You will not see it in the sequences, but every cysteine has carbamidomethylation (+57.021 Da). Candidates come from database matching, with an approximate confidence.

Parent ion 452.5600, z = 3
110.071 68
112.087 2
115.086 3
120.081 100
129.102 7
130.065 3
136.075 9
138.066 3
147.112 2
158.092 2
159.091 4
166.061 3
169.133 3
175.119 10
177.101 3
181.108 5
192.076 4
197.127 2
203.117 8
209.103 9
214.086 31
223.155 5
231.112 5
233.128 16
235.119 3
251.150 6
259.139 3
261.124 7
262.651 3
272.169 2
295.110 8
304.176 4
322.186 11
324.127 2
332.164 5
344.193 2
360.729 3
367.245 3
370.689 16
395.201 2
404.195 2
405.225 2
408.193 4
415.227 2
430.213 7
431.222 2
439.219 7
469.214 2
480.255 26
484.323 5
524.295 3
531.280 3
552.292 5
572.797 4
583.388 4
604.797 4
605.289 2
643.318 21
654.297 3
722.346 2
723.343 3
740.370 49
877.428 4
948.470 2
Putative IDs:
* FM[+15.9949]LAHPYGFTR, probability 0.90
Calculated monoisotopic mass: 1354.6492 Da | Error: +6.6 ppm | Backbone bonds with an ion: 8 of 10 | Precursor neutral mass: 1354.658 Da
Annotation: immonium H 110.07, immonium R-NH3 112.09, immonium F 120.08, immonium Y 136.08, y1-NH3 158.09, y1 175.12, int AH-CO 181.11, y3-H2O++ 203.12, int AH 209.10, b2-CH4SO 231.11, int HP 235.12, y2-NH3 259.14, int M[+15.9949]L 261.12, b2 295.11, int LAH 322.19, int M[+15.9949]LA 332.16, y6++ 370.69, y3-H2O 405.23, b3 408.19, y7-H2O++ 430.21, prec-CH4SO+++ 431.22, y7++ 439.22, y4 480.26, y9++ 531.28, b5-CH4SO 552.29, y10-CH4SO++ 572.80, y10++ 604.80, y5 643.32, y6-NH3 723.34, y6 740.37, y7 877.43, y8 948.47

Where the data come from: The sample originates from Homo sapiens. Conditions of this sample: material: urine; clinical group: healthy; extract: protein fraction (ultrafiltration retentate, digested); fraction: fraction 7-9; method: LC-MS/MS, Q Exactive. Fragmentation by HCD.